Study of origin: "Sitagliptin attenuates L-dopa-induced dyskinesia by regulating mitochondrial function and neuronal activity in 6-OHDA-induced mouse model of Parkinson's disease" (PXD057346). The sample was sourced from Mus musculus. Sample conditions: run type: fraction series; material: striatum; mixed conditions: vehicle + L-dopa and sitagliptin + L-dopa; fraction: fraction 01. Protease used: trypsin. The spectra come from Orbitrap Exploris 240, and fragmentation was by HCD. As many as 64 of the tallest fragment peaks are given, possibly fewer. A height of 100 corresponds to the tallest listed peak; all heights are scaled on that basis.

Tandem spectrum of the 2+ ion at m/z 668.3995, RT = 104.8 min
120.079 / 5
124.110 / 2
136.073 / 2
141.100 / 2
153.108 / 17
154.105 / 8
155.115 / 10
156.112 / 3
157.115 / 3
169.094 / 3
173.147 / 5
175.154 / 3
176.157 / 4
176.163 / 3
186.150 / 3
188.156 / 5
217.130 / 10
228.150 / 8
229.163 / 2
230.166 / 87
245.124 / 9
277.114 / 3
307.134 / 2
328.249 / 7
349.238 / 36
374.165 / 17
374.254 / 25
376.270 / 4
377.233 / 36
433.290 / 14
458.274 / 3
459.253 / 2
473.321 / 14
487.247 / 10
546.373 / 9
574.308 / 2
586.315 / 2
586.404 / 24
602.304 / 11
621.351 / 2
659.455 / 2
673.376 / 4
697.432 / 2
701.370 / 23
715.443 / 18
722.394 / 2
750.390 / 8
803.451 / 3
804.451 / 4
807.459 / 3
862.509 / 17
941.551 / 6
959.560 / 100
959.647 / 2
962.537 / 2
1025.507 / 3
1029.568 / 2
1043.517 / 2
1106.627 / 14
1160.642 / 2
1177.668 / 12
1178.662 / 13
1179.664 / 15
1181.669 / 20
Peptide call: (tmt)-FPFELPK(tmt) - 0.60; else (tmt)-FPEFLPK(tmt) - 0.10; else something unlisted - 0.30
Measured neutral mass: 1334.784 Da
Fragment matches (best match):
  376.270 y1
  473.321 y2
  586.404 y3
  715.443 y4
  862.509 y5
  959.560 y6
  377.233 b1
  621.351 b3
  750.390 b4
  697.432 y4-H2O
  941.551 y6-H2O
  349.238 a1
  722.394 a4
  374.165 int PFE
  487.247 int PFEL
  120.079 immonium F
  230.166 cleaved tag